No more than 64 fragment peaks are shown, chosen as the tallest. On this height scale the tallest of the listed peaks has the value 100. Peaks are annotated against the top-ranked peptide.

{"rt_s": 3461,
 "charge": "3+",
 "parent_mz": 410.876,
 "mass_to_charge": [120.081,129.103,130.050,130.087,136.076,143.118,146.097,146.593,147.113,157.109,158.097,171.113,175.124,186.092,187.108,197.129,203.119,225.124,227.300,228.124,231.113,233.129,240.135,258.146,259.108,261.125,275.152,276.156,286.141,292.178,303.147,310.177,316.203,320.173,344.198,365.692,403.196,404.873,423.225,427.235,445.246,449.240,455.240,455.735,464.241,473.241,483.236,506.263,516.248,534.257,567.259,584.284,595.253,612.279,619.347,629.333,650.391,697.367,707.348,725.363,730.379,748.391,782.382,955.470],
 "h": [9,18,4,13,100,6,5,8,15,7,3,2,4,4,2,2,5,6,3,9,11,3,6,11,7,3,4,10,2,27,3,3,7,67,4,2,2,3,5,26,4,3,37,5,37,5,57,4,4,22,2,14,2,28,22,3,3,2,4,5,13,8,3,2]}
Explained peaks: y1 +K at 147.113 | y2 +E at 276.156 | y3 +F at 423.225 | y4 +T[Dehydrated] at 506.263 | y5 +L at 619.347 | y5++ at 310.177 | y6 +E at 748.391 | b2 +RY at 320.173 | b3 +Y at 483.236 | b4 +E at 612.279 | b5 +L at 725.363 | b7 +T[Dehydrated]F at 955.470 | y1-H2O at 129.103 | y1-NH3 at 130.087 | y2-H2O at 258.146 | y6-H2O at 730.379 | y6-H2O++ at 365.692 | b2-NH3 at 303.147 | b4-NH3 at 595.253 | b5-H2O at 707.348 | a2 at 292.178 | a3 at 455.240 | a4 at 584.284 | a5 at 697.367 | precursor-H2O+++ at 404.873 | int(LT[Dehydrated]) at 197.129 | int(T[Dehydrated]F-CO) at 203.119 | int(T[Dehydrated]F) at 231.113 | int(LT[Dehydrated]F) at 344.198 | int(ELT[Dehydrated]F) at 473.241 | immonium F at 120.081 | immonium Y at 136.076
Top candidate: RYYELT[Dehydrated]FEK [0.90]
Formula: C59H83N13O16
Calculated mass: 1229.6081 Da
Explained intensity: 72%
Bonds covered: 7 of 8
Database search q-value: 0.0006

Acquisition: The sample comes from Arabidopsis thaliana. Cleavage enzyme: trypsin. Run on Orbitrap Exploris 480, fragmented with HCD.